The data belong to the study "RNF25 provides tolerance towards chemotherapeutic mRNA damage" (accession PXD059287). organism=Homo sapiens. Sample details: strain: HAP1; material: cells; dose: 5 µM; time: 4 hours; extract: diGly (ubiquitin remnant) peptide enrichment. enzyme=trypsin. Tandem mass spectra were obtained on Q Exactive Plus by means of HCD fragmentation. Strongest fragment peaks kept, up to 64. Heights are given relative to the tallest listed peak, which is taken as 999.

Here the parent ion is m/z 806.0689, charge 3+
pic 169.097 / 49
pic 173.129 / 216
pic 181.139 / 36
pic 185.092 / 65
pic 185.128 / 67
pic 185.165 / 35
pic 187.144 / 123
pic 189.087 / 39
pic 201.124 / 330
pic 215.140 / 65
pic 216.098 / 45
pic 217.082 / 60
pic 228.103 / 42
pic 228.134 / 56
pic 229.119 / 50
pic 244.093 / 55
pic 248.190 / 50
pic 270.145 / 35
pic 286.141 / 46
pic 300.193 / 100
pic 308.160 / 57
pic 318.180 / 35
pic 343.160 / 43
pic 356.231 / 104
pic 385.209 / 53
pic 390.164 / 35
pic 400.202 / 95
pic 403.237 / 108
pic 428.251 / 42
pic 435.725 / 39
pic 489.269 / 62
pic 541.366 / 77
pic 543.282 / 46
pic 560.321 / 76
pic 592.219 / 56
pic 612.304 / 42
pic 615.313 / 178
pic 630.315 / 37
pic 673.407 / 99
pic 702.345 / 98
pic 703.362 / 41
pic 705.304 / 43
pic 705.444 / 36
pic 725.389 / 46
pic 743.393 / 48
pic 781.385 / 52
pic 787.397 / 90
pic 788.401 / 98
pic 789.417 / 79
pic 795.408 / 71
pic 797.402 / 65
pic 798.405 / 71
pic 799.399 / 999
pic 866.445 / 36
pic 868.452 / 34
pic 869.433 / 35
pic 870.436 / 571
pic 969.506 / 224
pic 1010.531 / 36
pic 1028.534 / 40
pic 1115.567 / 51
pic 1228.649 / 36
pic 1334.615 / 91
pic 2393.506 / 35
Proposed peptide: SLVQDSLSTNSSDLVAPSPDAFR[+10.0083] (confidence 0.99)
Calculated monoisotopic mass: 2415.1793 Da
Mass error: +2.3 ppm
Explained intensity: 67%
Cleavages seen: 14 of 22
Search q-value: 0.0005
Precursor neutral mass: 2415.185 Da
Residues the ladder does not order: S1-L2, S8-D13, P19-D20, A21-F22
Peak identities:
169.097,int(AP)
173.129,a2
185.092,int(PS)
185.128,y1
189.087,int(ST)
201.124,b2
216.098,int(TN)
228.134,int(VQ)
229.119,int(DL)
244.093,int(QD)
300.193,b3
308.160,y5²⁺
343.160,y6-NH3²⁺
390.164,int(STNS)
400.202,y7²⁺
403.237,y3
428.251,b4
435.725,y8²⁺
543.282,b5
612.304,b6-H2O
615.313,y5
630.315,b6
702.345,y6
725.389,b7-H2O
743.393,b7
781.385,y7-H2O
799.399,y7
870.436,y8
969.506,y9
1334.615,b13